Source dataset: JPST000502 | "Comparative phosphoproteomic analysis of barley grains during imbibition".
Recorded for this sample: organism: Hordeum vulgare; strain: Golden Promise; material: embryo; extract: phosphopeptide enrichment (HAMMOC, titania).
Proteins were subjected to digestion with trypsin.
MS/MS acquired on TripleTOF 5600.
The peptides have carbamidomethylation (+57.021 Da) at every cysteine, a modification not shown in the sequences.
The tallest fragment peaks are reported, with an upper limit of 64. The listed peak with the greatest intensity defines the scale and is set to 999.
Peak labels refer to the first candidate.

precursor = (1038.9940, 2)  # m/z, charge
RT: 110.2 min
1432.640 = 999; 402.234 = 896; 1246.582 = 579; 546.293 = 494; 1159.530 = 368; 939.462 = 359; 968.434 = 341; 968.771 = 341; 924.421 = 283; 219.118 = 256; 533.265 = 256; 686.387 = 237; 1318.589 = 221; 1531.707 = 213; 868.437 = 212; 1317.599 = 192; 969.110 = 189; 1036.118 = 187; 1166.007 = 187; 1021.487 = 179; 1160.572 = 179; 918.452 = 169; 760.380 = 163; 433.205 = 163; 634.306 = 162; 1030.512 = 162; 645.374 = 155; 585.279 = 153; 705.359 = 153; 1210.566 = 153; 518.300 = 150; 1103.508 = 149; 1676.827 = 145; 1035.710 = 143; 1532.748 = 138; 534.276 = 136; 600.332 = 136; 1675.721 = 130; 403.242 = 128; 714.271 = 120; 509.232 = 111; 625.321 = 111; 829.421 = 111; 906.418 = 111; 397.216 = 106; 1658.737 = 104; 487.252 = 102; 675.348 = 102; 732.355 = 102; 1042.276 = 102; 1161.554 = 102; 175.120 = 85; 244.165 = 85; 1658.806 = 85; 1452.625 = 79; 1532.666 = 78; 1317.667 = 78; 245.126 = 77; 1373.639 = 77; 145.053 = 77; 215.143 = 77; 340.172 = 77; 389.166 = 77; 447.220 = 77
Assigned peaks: 402.234 [y4]; 433.205 [b4]; 518.300 [a5]; 533.265 [y5]; 546.293 [b5]; 705.359 [y7]; 760.380 [b7]; 868.437 [y8]; 918.452 [b9]; 939.462 [y9]; 1159.530 [y11]; 1246.582 [y12]; 1317.599 [y13]; 1432.640 [y14]; 1531.707 [y15]
Leading candidate: AFVDLVDASGYAYATMPSAK
Confidence: fairly high, 90%
Calculated monoisotopic mass: 2075.9874 Da | Mass error: -6.7 ppm | Intensity explained: 44% | Backbone bonds with an ion: 11 of 19 | Order not shown by the fragments: A1-D4, G10-Y11, A14-T15, P17-K20